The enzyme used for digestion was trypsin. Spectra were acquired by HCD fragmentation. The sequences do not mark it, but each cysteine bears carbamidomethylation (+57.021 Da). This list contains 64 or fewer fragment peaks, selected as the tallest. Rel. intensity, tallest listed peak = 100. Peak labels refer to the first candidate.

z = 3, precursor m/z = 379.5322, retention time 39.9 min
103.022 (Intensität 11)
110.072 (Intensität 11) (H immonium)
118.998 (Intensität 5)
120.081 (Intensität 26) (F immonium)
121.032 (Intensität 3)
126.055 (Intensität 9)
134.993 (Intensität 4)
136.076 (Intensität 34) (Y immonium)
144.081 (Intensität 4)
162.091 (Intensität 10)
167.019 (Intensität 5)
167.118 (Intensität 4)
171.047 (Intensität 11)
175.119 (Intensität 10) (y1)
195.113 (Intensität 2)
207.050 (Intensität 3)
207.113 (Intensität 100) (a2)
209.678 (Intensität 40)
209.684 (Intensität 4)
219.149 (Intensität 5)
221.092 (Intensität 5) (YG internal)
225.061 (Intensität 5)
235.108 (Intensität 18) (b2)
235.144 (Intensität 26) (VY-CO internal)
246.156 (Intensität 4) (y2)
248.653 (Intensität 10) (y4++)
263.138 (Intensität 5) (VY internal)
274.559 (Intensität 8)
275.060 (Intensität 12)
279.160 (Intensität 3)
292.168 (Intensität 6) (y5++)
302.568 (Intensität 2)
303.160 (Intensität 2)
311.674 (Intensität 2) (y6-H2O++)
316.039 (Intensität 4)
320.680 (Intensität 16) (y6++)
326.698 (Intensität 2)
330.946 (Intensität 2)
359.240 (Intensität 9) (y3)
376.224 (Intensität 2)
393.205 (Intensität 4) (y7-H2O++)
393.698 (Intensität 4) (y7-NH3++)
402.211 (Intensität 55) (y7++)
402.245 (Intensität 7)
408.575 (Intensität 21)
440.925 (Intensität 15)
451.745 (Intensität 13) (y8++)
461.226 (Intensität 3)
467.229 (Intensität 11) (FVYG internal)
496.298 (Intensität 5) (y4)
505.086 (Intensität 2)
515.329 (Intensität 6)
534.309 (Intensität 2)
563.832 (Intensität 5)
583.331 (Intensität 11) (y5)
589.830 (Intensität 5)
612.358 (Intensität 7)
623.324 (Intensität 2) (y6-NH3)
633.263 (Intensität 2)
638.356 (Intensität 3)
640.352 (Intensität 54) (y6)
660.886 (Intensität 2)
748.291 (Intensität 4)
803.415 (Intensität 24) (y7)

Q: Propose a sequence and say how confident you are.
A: SFVYGSHLAR
Match probability: 99%

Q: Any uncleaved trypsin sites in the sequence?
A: Missed sites: 0.